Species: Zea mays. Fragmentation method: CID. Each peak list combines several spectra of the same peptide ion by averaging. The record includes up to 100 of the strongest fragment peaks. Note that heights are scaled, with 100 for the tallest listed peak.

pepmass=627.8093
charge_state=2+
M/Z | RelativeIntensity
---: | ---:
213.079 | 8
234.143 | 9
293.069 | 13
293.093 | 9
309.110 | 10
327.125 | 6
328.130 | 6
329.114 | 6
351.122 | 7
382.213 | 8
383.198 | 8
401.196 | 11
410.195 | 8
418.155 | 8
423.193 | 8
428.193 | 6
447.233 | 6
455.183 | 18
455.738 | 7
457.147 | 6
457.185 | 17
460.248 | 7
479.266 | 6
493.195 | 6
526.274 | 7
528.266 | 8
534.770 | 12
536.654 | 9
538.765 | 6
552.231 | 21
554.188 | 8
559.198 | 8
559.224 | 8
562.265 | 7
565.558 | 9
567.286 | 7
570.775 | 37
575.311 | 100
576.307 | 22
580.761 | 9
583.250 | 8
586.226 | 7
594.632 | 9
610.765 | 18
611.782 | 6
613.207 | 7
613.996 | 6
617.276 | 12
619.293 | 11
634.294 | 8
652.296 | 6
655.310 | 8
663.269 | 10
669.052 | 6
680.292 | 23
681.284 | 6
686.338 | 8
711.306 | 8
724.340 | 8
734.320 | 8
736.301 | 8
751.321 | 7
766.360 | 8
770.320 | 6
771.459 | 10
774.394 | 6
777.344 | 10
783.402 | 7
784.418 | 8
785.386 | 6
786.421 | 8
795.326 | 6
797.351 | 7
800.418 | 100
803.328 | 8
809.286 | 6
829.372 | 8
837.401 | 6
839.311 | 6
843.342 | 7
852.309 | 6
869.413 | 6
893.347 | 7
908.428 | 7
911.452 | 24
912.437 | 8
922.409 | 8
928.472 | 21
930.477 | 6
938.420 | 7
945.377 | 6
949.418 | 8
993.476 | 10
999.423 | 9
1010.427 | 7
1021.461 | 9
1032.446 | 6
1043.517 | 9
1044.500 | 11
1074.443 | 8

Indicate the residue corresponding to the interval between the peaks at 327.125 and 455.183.
The gap equals 128.058 and corresponds to glutamine (Q), which has a residue mass of 128.059.

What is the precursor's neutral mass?
First m/z − 1.00728, then × 2: 1253.604 Da.

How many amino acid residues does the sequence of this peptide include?
Number of residues: 11.

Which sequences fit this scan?
NPDQPQPPFSK
Confidence: very strong, 99%

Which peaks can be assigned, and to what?
y2 (234.143), y5 (575.311), y7 (800.418), y8 (928.472), y9 (1043.517), y10 2+ (570.775), b3 (327.125), b4 (455.183), b5 (552.231), b6 (680.292), b7 (777.344), b9 (1021.461), y4-H2O (460.248), y6-NH3 (686.338), y7-NH3 (783.402), y8-NH3 (911.452), y8-H2O 2+ (455.738), y10-NH3 2+ (562.265), b6-NH3 (663.269), a6 (652.296), a9 (993.476), precursor-NH3 2+ (619.293), int. PQPPF (567.286), y5 M+1 (576.307), b6 M+1 (681.284)